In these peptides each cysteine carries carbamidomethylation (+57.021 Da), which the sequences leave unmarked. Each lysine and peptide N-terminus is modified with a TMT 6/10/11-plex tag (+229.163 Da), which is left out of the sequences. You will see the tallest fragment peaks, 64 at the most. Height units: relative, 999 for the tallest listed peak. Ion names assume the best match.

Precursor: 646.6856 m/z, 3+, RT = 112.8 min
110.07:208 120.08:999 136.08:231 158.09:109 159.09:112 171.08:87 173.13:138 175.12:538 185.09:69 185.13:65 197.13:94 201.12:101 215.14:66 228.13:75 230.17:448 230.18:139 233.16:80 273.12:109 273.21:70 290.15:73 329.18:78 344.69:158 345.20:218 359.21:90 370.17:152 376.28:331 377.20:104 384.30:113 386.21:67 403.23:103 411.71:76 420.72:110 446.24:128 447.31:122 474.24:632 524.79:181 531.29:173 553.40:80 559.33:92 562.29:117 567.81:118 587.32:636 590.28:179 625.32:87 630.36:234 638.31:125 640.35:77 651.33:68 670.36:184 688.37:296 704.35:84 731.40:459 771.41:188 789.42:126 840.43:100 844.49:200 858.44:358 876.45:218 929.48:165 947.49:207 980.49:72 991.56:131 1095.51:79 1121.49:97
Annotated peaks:
y1: 175.12
y2: 290.15
y3: 403.23
y4: 531.29
y5: 630.36
y6: 731.40
y7: 844.49
y8: 991.56
b1: 345.20
b2: 474.24
b3: 587.32
b4: 688.37
b5: 789.42
b6: 876.45
b7: 947.49
y1-NH3: 158.09
y2-NH3: 273.12
y3-NH3: 386.21
b4-H2O: 670.36
b5-H2O: 771.41
b6-H2O: 858.44
b7-H2O: 929.48
a2: 446.24
a3: 559.33
internal TV-CO: 173.13
internal LT-H2O: 197.13
internal TV: 201.12
internal LT: 215.14
internal VQ: 228.13
internal TVQ: 329.18
Imm-F: 120.08
cleaved tag: 230.17
Proposed peptides: {"DELTTSAFLTVQLDR": "almost certain"}
Modifications: only the fixed ones
Molecular formula: C82[13C]4H141N20[15N]O29
Mass error: +2.1 ppm
Backbone bonds with an ion: 14 of 14

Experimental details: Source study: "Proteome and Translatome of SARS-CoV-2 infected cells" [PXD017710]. The sample under study is from Homo sapiens. Sample details: run type: fraction series; material: cells; fraction: 4. The peptides come from proteins digested with trypsin. Instrument and fragmentation method: Q Exactive HF, HCD.